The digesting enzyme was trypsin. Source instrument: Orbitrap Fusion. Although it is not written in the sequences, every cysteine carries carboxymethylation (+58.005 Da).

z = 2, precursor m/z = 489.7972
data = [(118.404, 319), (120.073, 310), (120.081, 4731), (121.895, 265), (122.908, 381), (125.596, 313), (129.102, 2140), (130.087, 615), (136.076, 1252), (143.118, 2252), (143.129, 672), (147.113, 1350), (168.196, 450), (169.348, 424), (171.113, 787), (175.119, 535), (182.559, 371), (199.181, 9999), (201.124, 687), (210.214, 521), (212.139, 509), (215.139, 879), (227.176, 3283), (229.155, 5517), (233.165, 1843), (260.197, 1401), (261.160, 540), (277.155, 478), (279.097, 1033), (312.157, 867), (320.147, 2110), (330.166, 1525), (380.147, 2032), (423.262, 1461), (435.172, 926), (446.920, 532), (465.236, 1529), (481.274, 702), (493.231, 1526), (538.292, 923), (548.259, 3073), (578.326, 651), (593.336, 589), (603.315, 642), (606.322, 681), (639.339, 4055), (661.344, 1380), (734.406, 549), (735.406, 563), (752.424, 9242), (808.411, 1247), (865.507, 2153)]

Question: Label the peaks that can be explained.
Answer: 147.11 (y1 +K), 260.20 (y2 +L), 423.26 (y3 +Y), 538.29 (y4 +D), 639.34 (y5 +T), 752.42 (y6 +L), 865.51 (y7 +L), 227.18 (b2 +LL), 129.10 (y1-H2O), 130.09 (y1-NH3), 734.41 (y6-H2O), 735.41 (y6-NH3), 199.18 (a2), 215.14 (int(LT)), 277.16 (int(YL)), 279.10 (int(DY)), 312.16 (int(LTD-H2O)), 330.17 (int(LTD)), 380.15 (int(TDY)), 493.23 (int(LTDY)), 136.08 (imm. Y)

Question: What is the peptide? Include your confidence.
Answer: LLLTDYLK (99%)

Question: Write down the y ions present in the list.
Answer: y1, y2, y3, y4, y5, y6 and y7.